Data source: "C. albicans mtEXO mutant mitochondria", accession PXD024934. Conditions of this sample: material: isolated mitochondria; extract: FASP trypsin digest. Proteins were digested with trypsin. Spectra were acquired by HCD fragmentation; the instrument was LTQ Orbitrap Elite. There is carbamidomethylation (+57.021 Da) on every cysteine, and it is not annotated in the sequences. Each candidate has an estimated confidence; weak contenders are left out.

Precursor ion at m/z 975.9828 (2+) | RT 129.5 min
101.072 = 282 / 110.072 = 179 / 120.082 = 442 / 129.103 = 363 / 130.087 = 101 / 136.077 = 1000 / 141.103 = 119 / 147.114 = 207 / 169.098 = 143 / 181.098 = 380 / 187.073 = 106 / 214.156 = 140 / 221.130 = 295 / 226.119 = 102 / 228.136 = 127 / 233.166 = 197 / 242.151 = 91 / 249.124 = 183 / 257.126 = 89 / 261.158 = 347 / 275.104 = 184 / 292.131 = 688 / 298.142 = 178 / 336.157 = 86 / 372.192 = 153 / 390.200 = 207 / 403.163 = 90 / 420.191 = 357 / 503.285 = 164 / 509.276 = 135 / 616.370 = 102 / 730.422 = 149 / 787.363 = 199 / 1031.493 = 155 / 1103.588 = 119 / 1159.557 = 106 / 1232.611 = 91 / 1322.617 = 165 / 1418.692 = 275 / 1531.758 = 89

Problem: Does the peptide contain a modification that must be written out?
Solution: No, none.

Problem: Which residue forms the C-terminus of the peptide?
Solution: Lysine [K].

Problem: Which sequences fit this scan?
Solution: YQQLGEEEMLNLIENK (0.99)

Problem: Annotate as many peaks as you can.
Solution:
- 101.07: imm. Q
- 129.10: y1-H2O
- 130.09: y1-NH3
- 136.08: imm. Y
- 147.11: y1
- 187.07: internal GE
- 214.16: internal QL-CO
- 228.14: internal LN
- 242.15: internal QL
- 257.13: internal QQ
- 261.16: y2
- 275.10: b2-NH3
- 292.13: b2
- 372.19: y3-H2O
- 390.20: y3
- 403.16: b3-NH3
- 420.19: b3
- 503.29: y4
- 616.37: y5
- 1103.59: y9
- 1418.69: y12

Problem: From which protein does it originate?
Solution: Cytochrome c oxidase assembly protein COX16, mitochondrial (COX16, Q5ACH7), residues 68 to 83.

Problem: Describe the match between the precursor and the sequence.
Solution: Using the theoretical m/z of 975.9775, one obtains an error of +5.4 ppm.

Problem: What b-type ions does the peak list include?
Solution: b2 and b3.

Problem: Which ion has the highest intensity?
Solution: For m/z 136.077, the assignment is imm. Y: the immonium ion of tyrosine.